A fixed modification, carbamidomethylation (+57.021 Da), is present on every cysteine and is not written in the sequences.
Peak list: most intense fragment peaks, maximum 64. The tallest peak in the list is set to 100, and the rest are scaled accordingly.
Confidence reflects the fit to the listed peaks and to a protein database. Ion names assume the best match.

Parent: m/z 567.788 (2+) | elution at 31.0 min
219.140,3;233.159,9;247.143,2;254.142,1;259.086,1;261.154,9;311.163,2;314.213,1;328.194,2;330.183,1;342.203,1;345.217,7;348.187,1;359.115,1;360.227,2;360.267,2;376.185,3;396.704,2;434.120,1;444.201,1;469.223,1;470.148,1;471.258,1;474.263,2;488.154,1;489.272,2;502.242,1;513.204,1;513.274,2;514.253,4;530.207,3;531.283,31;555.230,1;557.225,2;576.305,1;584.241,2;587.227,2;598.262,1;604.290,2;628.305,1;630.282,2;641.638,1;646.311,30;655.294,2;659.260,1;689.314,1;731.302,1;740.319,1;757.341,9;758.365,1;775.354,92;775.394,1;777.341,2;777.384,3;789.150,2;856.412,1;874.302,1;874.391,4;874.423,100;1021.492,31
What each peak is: 474.263: y4, 531.283: y5 +G, 646.311: y6 +D, 775.354: y7 +E, 874.423: y8 +V, 1021.492: y9 +F, 360.227: b3 +IFV, 489.272: b4 +E, 604.290: b5 +D, 328.194: y3-NH3, 513.274: y5-H2O, 514.253: y5-NH3, 628.305: y6-H2O, 757.341: y7-H2O, 856.412: y8-H2O, 502.242: y9-H2O²⁺, 471.258: b4-H2O, 247.143: FV internal, 359.115: DGEG internal, 376.185: FVE internal
Interpretation: IFVEDGEGIR (firm, 99%)
Formula: C50H79N13O17
Explained intensity: 79%
Backbone bonds with an ion: 6 of 9
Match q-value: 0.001
Order taken from the database: E7-R10

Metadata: For digestion, trypsin was used.